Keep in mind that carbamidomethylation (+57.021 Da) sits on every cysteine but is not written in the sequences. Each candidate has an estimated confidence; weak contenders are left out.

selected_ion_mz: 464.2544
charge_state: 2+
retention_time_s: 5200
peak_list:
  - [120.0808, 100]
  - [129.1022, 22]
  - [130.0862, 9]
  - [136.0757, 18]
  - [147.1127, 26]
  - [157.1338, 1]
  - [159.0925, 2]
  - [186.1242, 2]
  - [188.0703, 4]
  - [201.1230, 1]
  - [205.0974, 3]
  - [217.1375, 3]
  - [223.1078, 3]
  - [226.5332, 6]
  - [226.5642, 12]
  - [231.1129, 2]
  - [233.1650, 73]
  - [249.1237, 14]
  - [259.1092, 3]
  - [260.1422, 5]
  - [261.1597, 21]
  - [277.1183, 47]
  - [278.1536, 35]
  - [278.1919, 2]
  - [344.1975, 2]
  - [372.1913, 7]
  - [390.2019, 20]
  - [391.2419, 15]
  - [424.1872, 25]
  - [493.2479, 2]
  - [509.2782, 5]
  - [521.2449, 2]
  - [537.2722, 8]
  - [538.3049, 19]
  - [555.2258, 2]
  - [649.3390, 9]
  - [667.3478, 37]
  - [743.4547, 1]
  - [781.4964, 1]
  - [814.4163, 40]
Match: LFEFLMK [0.99]
Monoisotopic mass: 926.4936 Da | Precursor mass error: +0.7 ppm | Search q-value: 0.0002 | Precursor neutral mass: 926.494 Da
Peak annotations:
- imm(F), 120.0808
- y1-H2O, 129.1022
- y1-NH3, 130.0862
- y1, 147.1127
- a2, 233.1650
- internal FE-CO, 249.1237
- internal FE-H2O, 259.1092
- y2-H2O, 260.1422
- b2, 261.1597
- internal FE, 277.1183
- y2, 278.1536
- b3-H2O, 372.1913
- b3, 390.2019
- internal FEF, 424.1872
- a4, 509.2782
- internal EFLM, 521.2449
- b4, 537.2722
- y4, 538.3049
- y5-H2O, 649.3390
- y5, 667.3478
- y6, 814.4163

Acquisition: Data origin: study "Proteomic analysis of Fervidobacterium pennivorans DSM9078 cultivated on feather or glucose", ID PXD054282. This one is from Fervidobacterium pennivorans DSM 9078. Recorded for this sample: strain: DSM 9078; genome: CP003260. The enzyme used for digestion was trypsin. Instrument | Orbitrap Exploris 480.